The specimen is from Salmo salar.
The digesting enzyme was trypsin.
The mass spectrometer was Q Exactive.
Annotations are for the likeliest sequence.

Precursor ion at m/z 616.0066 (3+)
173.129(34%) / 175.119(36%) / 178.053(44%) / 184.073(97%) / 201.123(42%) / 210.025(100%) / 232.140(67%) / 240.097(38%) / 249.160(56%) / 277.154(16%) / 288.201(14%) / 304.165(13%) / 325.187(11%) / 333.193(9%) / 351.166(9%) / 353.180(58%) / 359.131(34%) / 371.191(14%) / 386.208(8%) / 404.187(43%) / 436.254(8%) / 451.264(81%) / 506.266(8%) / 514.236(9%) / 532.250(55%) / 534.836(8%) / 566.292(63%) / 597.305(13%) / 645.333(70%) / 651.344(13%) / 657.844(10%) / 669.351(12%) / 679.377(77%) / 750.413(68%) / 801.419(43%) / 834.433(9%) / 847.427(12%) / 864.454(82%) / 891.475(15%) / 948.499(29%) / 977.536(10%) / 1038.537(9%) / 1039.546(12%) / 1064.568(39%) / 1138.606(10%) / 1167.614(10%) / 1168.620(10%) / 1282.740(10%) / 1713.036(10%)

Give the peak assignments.
y1 +R (175.119), y2 +L (288.201), y3 +Y (451.264), y4 +D (566.292), y5 +L (679.377), y6 +A (750.413), y7 +N (864.454), y8 +L (977.536), y9 +S (1064.568), b3 +EQL (371.191), b6 +LQG (669.351), y7-NH3 (847.427), b2-H2O (240.097), b3-H2O (353.180), b6-H2O (651.344), LS-CO internal (173.129), LS internal (201.123), YL-CO internal (249.160), YL internal (277.154)

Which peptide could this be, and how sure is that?
EQLLQGLSLNALDYLR
P(correct): 99%

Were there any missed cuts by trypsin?
None.

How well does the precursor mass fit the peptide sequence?
A theoretical m/z of 616.0071 puts the error at -0.9 ppm.